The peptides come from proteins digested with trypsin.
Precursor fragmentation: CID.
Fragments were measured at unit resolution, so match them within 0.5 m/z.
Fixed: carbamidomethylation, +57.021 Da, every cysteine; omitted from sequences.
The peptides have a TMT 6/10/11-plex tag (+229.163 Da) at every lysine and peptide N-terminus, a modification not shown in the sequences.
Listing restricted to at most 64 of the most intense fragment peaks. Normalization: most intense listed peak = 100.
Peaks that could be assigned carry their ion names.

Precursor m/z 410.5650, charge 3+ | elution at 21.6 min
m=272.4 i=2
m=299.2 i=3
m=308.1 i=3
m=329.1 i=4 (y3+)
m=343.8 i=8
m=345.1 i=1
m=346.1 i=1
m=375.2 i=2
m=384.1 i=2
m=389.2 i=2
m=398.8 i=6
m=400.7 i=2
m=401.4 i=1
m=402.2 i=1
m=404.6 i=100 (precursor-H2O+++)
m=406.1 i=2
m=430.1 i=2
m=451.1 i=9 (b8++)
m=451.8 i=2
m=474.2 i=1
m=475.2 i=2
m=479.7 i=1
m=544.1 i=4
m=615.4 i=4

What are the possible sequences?
1. AAATAANTGPR: 99%

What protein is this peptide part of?
Centrosomal protein of 170 kDa protein B (Cep170b, Q80U49), residues 1208 to 1218.

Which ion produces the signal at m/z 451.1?
m/z 451.1 is labelled b8++, which refers to the first 8 residues (AAATAANT), charge 2+.

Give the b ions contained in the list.
b8.